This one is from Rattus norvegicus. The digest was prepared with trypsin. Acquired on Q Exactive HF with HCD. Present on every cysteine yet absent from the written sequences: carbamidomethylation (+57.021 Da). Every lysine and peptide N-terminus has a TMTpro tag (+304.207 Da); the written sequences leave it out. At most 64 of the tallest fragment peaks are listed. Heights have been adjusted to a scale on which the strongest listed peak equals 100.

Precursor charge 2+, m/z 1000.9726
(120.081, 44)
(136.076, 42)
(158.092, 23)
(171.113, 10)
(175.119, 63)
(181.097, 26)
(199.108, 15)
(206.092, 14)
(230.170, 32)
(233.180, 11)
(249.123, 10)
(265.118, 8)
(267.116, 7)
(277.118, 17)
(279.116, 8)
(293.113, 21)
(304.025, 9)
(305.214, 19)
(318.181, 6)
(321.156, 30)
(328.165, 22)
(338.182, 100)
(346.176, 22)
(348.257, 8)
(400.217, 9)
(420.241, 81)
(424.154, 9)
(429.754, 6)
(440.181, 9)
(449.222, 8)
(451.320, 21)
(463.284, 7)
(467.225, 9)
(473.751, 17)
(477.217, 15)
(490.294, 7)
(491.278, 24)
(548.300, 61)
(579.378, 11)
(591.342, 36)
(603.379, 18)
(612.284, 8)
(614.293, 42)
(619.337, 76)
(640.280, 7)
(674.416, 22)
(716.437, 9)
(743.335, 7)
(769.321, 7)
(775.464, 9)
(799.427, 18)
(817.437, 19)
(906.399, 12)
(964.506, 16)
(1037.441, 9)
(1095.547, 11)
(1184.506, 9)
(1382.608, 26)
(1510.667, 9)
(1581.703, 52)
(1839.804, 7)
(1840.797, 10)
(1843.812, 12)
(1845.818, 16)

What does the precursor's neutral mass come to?
1999.931 Da; that is (m/z − 1.00728) times 2.

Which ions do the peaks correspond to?
y1 (175.119), y2 (338.182), y3 (467.225), y4 (614.293), y5 (743.335), y6 (906.399), y7 (1037.441), y8 (1184.506), y10 (1382.608), y12 (1510.667), y13 (1581.703), b1 (420.241), b2 (491.278), b3 (548.300), b4 (619.337), b6 (817.437), b7 (964.506), b8 (1095.547), y1-NH3 (158.092), y2-NH3 (321.156), b6-H2O (799.427), a2 (463.284), a4 (591.342), internal PT-CO (171.113), internal PT-H2O (181.097), internal PT (199.108), internal TF (249.123), internal YE-CO (265.118), internal EF (277.118), internal FM (279.116), internal YE (293.113), internal PTF-H2O (328.165), internal PTF (346.176), internal MYE (424.154), internal YEF (440.181), internal PTFM (477.217), internal PTFMY (640.280), internal PTFMYE (769.321), imm(F) (120.081), imm(Y) (136.076), cleaved tag (305.214)

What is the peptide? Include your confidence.
1) DAGAPTFMYEFEYR - near certain, 99%

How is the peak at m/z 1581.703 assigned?
mz=1581.703; ion=y13; description=the last 13 residues (AGAPTFMYEFEYR), charge 1+